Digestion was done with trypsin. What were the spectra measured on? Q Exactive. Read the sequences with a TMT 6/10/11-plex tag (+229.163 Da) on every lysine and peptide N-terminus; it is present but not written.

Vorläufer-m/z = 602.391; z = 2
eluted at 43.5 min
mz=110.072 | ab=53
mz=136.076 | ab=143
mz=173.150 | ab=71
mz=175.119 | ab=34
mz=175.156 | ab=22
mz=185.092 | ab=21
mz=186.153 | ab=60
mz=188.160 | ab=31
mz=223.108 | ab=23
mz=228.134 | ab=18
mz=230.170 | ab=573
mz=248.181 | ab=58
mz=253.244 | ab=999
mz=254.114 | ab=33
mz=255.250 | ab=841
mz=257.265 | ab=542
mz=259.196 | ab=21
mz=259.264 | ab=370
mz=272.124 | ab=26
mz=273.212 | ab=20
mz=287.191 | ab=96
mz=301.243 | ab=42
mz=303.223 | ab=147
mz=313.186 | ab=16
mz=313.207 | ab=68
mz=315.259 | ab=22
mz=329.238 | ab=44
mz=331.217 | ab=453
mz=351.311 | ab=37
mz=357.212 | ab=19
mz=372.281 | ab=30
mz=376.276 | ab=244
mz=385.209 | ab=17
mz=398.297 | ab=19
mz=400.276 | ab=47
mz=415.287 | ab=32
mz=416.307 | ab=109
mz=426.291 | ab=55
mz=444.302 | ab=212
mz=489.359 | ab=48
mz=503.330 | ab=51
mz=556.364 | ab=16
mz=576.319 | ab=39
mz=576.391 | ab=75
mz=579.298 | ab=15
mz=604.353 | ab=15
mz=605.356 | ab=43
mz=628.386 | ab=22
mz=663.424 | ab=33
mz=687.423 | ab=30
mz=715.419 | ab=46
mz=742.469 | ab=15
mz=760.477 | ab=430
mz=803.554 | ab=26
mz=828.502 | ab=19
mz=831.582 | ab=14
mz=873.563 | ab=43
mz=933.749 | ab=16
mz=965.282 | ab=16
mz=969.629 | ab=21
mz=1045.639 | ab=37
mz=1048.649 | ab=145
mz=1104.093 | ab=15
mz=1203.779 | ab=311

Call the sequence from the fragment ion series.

Precursor record: m/z 602.391 | charge 2+ | neutral mass 1202.767 Da.

With water plus a proton (19.018) as the starting point, the y ladder from the C-terminus reads:
y1 376.276: +357.258 = K(+229.16)
y2 489.359: +113.083 = L/I
y3 576.391: +87.032 = S
y4 663.424: +87.033 = S
y5 760.477: +97.053 = P
y6 873.563: +113.086 = L/I
Between the last y ion and the whole peptide (MH+): 330.21 = T with the terminal +229.16

b series | from N-terminus | start H+ (1.007):
b1 331.217: +330.210 = T with the terminal +229.16
b2 444.302: +113.085 = L/I
b4 628.386: +184.084 = perhaps P + S (order unknown)
b5 715.419: +87.033 = S
b6 828.502: +113.083 = L/I
Mass difference, last b ion to MH+ minus H2O: 357.26 = K(+229.16)

The peptide assignment is TIPSSIK, for which the calculated mass is 1202.764 Da. The masses do not tell L from I, so that choice is not read from the ladders.

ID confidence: very strong, 98%
Peaks accounted for:
230.170 whole tag
254.114 int(PSS-H2O)
272.124 int(PSS)
303.223 a1
331.217 b1
376.276 y1
385.209 int(IPSS)
416.307 a2
426.291 b2-H2O
444.302 b2
489.359 y2
576.391 y3
628.386 b4
663.424 y4
687.423 a5
715.419 b5
742.469 y5-H2O
760.477 y5
828.502 b6
873.563 y6
1203.779 prec